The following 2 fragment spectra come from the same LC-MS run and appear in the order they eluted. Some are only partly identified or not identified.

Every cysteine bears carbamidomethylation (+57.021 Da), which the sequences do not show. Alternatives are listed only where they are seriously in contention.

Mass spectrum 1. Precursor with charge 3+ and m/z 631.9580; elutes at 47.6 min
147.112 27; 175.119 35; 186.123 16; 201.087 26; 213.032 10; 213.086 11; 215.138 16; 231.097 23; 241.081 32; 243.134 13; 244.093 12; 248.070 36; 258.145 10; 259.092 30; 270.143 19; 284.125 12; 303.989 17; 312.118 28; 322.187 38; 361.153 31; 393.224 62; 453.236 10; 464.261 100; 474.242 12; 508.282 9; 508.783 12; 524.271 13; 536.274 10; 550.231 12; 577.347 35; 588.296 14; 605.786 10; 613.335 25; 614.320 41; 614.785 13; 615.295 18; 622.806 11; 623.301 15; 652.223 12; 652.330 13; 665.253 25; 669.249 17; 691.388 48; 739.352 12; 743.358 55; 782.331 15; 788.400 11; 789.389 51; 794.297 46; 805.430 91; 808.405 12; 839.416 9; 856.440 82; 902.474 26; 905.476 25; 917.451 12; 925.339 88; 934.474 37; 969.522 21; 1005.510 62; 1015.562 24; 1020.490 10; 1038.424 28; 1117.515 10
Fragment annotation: y1 147.11; y4 550.23; b5 615.30; y5 665.25; b6 743.36; y6 794.30; b7-NH3 839.42; b7 856.44; y7 925.34; b8 969.52; y8 1038.42
Candidate: KLEEDQIIMEDQN[Deamidated]CK, 55%; or KLEEDQIIMEDQ[Deamidated]NCK, 40%
Same sequence; the site is what is uncertain.
Organism: Bos taurus
Measured neutral mass: 1892.852 Da

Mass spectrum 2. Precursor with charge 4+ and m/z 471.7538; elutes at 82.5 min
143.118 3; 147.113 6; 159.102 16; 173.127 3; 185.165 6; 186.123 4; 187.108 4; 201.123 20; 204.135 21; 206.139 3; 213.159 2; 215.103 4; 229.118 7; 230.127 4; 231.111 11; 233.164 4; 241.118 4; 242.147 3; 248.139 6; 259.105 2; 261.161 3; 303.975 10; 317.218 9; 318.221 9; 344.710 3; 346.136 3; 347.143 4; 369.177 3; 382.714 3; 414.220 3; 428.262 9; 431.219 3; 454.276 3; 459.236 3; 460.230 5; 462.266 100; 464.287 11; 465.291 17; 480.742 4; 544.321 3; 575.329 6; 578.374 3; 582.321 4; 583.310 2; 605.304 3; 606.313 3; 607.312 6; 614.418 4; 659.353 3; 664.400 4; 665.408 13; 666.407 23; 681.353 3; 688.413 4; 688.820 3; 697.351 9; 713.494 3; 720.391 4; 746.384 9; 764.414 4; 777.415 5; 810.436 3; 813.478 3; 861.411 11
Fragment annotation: y1 147.11; a2 201.12; b2 229.12; b8++ 462.27; y8++ 480.74; y4 544.32; b5 583.31; y5 659.35; b6 697.35; y6 746.38; b7 810.44; y7 861.41
Candidate: DLKPENILVDSDFHIK picked at isotope +1, 99%
Chemical formula: C85H135N21O27
Organism: Bos taurus
Measured neutral mass: 1882.986 Da (M+1 peak)
Order not shown by the fragments: D1-L2, K3-E5, F13-I15

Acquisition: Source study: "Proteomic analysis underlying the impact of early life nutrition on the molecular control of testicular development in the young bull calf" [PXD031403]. The sample originates from Bos taurus. Sample conditions: material: testes parenchyma. The proteins were cleaved with trypsin. MS2 spectra: HCD, acquired on Q Exactive.